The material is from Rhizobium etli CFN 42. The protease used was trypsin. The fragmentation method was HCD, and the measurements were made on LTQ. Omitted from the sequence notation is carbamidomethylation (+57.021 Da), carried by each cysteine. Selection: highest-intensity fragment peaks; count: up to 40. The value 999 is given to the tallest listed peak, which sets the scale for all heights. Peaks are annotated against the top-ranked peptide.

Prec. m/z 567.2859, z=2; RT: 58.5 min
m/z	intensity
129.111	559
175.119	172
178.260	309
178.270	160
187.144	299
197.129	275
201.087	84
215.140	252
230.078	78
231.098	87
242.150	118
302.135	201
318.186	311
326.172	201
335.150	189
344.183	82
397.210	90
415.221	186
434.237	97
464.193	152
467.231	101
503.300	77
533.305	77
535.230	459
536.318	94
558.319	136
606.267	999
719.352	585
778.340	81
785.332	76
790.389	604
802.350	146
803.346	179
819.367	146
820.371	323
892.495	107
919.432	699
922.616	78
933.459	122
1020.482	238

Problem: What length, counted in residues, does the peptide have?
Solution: The peptide is 10 residues long.

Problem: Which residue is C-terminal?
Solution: R = arginine.

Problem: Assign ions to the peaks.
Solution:
y1	175.119
y2	335.150
y3	464.193
y4	535.230
y5	606.267
y6	719.352
y7	790.389
y8	919.432
y9	1020.482
b2	215.140
b3	344.183
b4	415.221
b2-H2O	197.129
b3-H2O	326.172
b4-H2O	397.210
a2	187.144
EA internal	201.087
TE internal	231.098
TEA internal	302.135

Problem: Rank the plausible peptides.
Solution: LTEALAAECR, 0.99